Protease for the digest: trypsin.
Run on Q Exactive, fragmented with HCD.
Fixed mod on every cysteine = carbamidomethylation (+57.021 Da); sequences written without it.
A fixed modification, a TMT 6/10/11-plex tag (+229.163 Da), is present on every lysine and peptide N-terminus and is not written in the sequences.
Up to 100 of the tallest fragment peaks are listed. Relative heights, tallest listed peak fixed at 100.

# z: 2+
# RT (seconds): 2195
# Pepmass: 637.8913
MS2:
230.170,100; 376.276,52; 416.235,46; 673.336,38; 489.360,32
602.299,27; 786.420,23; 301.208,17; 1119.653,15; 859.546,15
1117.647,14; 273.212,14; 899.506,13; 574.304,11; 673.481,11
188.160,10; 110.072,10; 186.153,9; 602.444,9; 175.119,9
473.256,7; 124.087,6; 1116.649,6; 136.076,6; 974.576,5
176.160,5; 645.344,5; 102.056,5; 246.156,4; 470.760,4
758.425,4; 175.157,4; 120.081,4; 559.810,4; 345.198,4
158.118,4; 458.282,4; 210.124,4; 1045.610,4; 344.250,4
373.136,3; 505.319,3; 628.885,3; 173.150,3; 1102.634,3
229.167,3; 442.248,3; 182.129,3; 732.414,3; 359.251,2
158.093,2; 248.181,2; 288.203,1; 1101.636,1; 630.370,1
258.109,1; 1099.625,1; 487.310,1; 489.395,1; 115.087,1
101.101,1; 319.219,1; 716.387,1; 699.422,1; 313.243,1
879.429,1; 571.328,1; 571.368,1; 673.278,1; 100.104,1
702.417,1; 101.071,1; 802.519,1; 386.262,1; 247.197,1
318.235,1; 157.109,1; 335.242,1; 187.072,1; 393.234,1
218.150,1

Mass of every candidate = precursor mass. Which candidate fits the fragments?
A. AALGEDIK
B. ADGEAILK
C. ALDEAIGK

Selected: B, ADGEAILK. Ion types: b and y; matched: 6 for A, 14 for B and 4 for C.

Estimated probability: 0.99
Fragment annotation: 376.276 [y(1)]; 489.360 [y(2)]; 602.444 [y(3)]; 673.481 [y(4)]; 802.519 [y(5)]; 859.546 [y(6)]; 974.576 [y(7)]; 301.208 [b(1)]; 416.235 [b(2)]; 473.256 [b(3)]; 602.299 [b(4)]; 673.336 [b(5)]; 786.420 [b(6)]; 899.506 [b(7)]; 359.251 [y(1)-NH3]; 273.212 [a(1)]; 574.304 [a(4)]; 645.344 [a(5)]; 758.425 [a(6)]; 628.885 [prec-H2O++]; 187.072 [internal GE]; 258.109 [internal GEA]; 373.136 [internal DGEA]; 102.056 [E immonium]; 230.170 [cleaved tag]